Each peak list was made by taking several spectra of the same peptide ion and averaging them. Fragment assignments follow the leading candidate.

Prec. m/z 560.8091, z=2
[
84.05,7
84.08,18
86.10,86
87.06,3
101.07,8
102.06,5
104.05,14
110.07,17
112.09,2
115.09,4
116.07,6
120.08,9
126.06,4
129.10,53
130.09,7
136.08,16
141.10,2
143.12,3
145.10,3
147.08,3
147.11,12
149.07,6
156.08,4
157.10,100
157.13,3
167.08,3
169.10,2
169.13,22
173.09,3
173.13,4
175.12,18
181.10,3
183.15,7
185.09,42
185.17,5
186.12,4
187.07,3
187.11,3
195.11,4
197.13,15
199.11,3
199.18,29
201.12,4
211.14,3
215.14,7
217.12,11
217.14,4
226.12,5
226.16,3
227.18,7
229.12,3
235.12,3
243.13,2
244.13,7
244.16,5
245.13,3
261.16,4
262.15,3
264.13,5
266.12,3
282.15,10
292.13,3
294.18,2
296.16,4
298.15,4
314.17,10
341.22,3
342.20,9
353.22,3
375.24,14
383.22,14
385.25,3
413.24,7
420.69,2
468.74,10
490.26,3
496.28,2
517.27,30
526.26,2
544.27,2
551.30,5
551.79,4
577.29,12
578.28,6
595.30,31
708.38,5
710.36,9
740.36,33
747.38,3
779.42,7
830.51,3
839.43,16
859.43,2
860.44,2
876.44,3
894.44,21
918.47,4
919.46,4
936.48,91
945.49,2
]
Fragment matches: 175.12 y1; 383.22 y3; 595.30 y5; 298.15 y5++; 708.38 y6; 779.42 y7; 894.44 y8; 227.18 b2; 342.20 b3; 413.24 b4; 199.18 a2; 385.25 a4; 86.10 immonium L/I; 110.07 immonium H; 112.09 immonium R-NH3
Plausible peptides:
#1 LIDALPDHAR (confident, 99%)
Monoisotopic mass: 1119.6037 Da
Matched intensity: 25%
Bonds covered: 6 of 9
Order taken from the database: P6-D7, H8-A9

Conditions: The sample was prepared from Escherichia coli. Fragmentation mode: HCD.